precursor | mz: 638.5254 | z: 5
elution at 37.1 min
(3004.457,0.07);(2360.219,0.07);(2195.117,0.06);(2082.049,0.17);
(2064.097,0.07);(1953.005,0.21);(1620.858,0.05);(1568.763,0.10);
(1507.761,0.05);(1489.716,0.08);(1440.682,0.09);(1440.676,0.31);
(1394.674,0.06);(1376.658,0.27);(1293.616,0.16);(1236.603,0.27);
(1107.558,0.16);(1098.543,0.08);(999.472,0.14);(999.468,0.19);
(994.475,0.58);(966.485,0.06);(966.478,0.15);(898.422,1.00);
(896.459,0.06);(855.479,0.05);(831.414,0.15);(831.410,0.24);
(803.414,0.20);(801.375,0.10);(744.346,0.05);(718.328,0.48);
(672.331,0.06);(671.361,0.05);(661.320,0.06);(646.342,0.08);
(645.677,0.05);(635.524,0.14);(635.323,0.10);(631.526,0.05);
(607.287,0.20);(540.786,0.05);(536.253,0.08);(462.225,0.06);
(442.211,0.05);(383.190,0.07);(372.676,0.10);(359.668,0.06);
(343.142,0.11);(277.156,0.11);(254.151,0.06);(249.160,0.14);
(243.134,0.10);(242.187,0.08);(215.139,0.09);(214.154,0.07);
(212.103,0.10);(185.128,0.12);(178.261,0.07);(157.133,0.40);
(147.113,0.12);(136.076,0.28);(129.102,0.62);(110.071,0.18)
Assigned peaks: 147.113: y1 | 536.253: y4 | 607.287: y5 | 744.346: y6 | 372.676: y6^2 | 801.375: y7 | 898.422: y8 | 999.468: y9 | 1098.543: y10 | 1440.676: y13 | 1568.763: y14 | 1953.005: y18 | 2082.049: y19 | 2195.117: y20 | 3004.457: y26 | 185.128: b2 | 718.328: b6 | 359.668: b6^2 | 831.410: b7 | 994.475: b8 | 1107.558: b9 | 1236.603: b10 | 1293.616: b11 | 1394.674: b12 | 1507.761: b13 | 1620.858: b14 | 129.102: y1-H2O | 254.151: b3-H2O | 1376.658: b12-H2O | 157.133: a2 | 803.414: a7 | 966.478: a8 | 212.103: internal PN | 215.139: internal TL | 242.187: internal LK | 243.134: internal LE | 249.160: internal IY-CO | 277.156: internal IY | 343.142: internal PNM | 442.211: internal PNMV | 110.071: imm(H) | 136.076: imm(Y)
Match: ALSDH(+57.02)HIYLEGTLLKPNMVTPGHAC(+57.02)TQK
Match probability: 0.30
Lower-ranked matches: ALSDHH(+57.02)IYLEGTLLKPNMVTPGHAC(+57.02)TQK (confidence 0.30); ALSD(+57.02)HHIYLEGTLLKPNMVTPGHAC(+57.02)TQK (confidence 0.10); something unlisted (confidence 0.30)
Positional isomers that this scan does not fully resolve.
Neutral mass: 3187.591 Da

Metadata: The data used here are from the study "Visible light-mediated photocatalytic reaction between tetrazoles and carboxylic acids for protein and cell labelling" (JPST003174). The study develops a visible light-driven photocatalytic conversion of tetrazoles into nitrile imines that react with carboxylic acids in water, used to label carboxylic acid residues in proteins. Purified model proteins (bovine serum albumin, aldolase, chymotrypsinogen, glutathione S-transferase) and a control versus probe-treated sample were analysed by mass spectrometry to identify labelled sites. Experimental condition: material: aldolase protein. The digesting enzyme was trypsin. Frag. method: HCD.